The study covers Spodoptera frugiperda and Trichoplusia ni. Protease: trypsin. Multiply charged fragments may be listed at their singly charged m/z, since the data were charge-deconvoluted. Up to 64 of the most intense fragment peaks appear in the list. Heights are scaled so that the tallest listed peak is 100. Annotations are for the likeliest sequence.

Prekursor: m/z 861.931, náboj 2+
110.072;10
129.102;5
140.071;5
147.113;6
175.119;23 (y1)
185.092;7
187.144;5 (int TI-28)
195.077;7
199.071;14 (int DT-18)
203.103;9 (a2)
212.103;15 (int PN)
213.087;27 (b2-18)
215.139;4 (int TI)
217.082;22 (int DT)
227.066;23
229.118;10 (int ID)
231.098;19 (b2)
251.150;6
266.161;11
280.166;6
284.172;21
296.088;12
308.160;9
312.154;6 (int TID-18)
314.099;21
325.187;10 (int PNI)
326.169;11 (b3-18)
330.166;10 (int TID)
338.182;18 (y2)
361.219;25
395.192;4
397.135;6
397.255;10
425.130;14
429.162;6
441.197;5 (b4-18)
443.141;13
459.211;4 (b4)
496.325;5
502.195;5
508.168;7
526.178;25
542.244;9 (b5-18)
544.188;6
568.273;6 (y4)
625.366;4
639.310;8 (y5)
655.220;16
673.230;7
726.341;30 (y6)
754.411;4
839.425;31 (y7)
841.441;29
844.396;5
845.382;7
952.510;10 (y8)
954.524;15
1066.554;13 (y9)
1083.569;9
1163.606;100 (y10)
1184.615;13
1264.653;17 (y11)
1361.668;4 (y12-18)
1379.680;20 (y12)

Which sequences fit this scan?
ETIDTPNILSATEYR
ID confidence: very strong, 99%

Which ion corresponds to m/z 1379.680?
m/z 1379.680 is due to y12, that is, the last 12 residues (DTPNILSATEYR), charge 1+.